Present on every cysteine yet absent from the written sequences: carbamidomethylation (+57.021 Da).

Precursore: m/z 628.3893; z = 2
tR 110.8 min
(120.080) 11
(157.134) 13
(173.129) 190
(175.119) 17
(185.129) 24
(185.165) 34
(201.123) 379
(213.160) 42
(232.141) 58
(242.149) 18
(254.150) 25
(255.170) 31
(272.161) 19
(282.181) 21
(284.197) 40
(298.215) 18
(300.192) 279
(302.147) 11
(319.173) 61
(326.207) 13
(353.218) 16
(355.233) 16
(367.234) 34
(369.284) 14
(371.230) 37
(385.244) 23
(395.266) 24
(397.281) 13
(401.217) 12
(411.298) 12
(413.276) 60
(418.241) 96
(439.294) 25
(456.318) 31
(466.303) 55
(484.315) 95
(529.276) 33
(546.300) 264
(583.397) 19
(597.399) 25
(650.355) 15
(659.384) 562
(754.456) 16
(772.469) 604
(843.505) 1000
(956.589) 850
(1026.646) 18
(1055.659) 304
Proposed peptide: SLVLAILQVSGR
Assignment confidence: near certain, 99%
Other contenders: none
Mods: none
Formula: C56H102N16O16
Calculated mass: 1254.7660 Da
Explained intensity: 95%
Bonds covered: 10 of 11
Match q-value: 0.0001
Protein's organism: Staphylococcus aureus
Peptide ends: one end was not made by the enzyme
Residues whose order the peaks leave open: S1-L2
Identified fragments:
175.119  y1 +R
232.141  y2 +G
319.173  y3 +S
418.241  y4 +V
546.300  y5 +Q
659.384  y6 +L
772.469  y7 +I
843.505  y8 +A
956.589  y9 +L
1055.659  y10 +V
201.123  b2 +SL
300.192  b3 +V
413.276  b4 +L
484.315  b5 +A
597.399  b6 +I
302.147  y3-NH3
401.217  y4-NH3
529.276  y5-NH3
754.456  y7-H2O
282.181  b3-H2O
395.266  b4-H2O
466.303  b5-H2O
173.129  a2
456.318  a5
157.134  int(LA-CO)
185.129  int(LA)
185.165  int(LV-CO)
213.160  int(LV)
242.149  int(LQ)
284.197  int(VLA)
298.215  int(LAI)
355.233  int(ILQ)
397.281  int(LVLA)
411.298  int(LAIL)

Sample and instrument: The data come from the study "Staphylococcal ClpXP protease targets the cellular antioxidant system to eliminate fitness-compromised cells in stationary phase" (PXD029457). Biological source: Staphylococcus aureus. Proteins were digested with trypsin. These spectra were measured on Orbitrap Fusion Lumos.